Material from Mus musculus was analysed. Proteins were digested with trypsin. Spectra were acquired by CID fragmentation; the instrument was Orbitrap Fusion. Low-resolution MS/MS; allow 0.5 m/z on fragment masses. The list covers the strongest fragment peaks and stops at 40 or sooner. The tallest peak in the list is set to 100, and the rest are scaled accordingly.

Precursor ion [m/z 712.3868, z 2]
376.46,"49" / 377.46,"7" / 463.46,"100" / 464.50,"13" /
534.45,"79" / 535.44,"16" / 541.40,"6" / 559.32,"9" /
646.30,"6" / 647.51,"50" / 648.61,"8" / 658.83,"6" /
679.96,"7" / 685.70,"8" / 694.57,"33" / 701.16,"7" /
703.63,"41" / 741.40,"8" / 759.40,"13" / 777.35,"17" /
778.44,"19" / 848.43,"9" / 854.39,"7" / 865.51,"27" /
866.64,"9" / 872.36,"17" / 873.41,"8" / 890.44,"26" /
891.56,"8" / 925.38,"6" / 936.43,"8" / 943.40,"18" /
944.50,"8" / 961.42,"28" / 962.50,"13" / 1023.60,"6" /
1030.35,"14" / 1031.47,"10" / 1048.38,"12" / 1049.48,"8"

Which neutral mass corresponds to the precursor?
1422.759 Da; that is (m/z − 1.00728) times 2.

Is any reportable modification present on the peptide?
Yes, specifically a TMT 6/10/11-plex tag on K12.

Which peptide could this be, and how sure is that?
{"IDATSASMLASK[TMT6plex]": 0.99}

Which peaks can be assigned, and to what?
376.46 (y1); 377.46 (y1 isotope); 463.46 (y2); 464.50 (y2 isotope); 534.45 (y3); 535.44 (y3 isotope); 541.40 (b6-H2O); 559.32 (b6); 646.30 (b7); 647.51 (y4); 648.61 (y4 isotope); 703.63 (p-H2O++); 759.40 (b8-H2O); 777.35 (b8); 778.44 (y5); 848.43 (y6-NH3); 865.51 (y6); 866.64 (y6 isotope); 872.36 (b9-H2O); 873.41 (b9-H2O isotope); 890.44 (b9); 891.56 (b9 isotope); 936.43 (y7); 943.40 (b10-H2O); 944.50 (b10-H2O isotope); 961.42 (b10); 962.50 (b10 isotope); 1023.60 (y8); 1030.35 (b11-H2O); 1031.47 (b11-H2O isotope); 1048.38 (b11); 1049.48 (b11 isotope)

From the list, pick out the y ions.
y1, y2, y3, y4, y5, y6, y7 and y8.